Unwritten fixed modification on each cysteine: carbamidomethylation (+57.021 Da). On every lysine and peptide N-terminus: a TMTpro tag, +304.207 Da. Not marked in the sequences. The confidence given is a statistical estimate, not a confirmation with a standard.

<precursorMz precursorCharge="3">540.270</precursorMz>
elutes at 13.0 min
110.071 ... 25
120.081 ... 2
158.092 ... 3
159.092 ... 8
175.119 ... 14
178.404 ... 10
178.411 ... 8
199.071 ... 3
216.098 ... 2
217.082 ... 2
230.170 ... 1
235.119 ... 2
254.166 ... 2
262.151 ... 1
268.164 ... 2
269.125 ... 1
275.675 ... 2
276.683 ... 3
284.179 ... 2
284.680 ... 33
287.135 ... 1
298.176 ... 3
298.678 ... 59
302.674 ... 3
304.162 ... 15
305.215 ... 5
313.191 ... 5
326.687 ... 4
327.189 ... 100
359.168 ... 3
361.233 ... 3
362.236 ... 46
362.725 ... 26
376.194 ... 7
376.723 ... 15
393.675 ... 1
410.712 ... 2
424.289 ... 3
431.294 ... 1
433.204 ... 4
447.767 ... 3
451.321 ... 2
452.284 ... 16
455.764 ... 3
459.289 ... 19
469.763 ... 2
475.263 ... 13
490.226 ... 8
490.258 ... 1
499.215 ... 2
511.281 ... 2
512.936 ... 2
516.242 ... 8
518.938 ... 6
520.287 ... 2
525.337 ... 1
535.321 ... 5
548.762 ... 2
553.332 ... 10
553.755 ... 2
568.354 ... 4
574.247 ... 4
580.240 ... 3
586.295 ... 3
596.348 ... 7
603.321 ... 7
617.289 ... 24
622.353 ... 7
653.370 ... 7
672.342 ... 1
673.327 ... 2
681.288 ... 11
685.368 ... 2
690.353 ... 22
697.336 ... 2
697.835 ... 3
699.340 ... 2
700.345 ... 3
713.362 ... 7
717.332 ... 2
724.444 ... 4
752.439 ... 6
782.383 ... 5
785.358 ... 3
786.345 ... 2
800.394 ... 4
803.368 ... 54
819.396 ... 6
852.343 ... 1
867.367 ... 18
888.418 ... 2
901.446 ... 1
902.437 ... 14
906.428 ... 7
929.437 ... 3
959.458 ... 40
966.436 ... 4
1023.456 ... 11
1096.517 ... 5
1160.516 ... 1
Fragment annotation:
- 175.119: y1 +R
- 304.162: y2 +E
- 433.204: y3 +E
- 580.240: y4 +M(ox)
- 681.288: y5 +T
- 867.367: y6 +W
- 966.436: y7 +V
- 1023.456: y8 +G
- 1160.516: y9 +H
- 362.236: b1 +G
- 459.289: b2 +P
- 596.348: b3 +H
- 298.678: b3++
- 653.370: b4 +G
- 327.189: b4++
- 752.439: b5 +V
- 376.723: b5++
- 469.763: b6++ +W
- 520.287: b7++ +T
- 158.092: y1-NH3
- 287.135: y2-NH3
- 516.242: y4-CH4SO
- 617.289: y5-CH4SO
- 803.368: y6-CH4SO
- 902.437: y7-CH4SO
- 959.458: y8-CH4SO
- 1096.517: y9-CH4SO
- 511.281: b7-H2O++
- 431.294: a2
- 568.354: a3
- 724.444: a5
- 518.938: precursor-CH4SO+++
- 235.119: PH internal
- 110.071: Imm-H
- 159.092: Imm-W
- 305.215: intact tag
Likeliest peptide: GPHGVWTM(ox)EER
Conf.: 99%
Modified residues: oxidation on M8
Elemental formula: C64[13C]7H108N18[15N]2O21S
Calculated mass: 1617.7894 Da
Explained intensity: 65%
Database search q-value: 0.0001
Protein match: NAD-dependent protein deacylase sirtuin-6 (SIRT6, Q8N6T7)
Residues: 66-76
Organism: Homo sapiens
Measured neutral mass: 1617.788 Da

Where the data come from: Species of origin: Homo sapiens. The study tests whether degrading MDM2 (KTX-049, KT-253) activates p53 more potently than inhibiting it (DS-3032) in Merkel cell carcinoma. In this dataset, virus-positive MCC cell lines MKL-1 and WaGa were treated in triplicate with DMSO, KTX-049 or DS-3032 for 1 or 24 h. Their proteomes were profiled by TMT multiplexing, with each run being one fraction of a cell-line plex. enzyme=trypsin. Mass spectrometer Orbitrap Fusion Lumos, fragmentation HCD.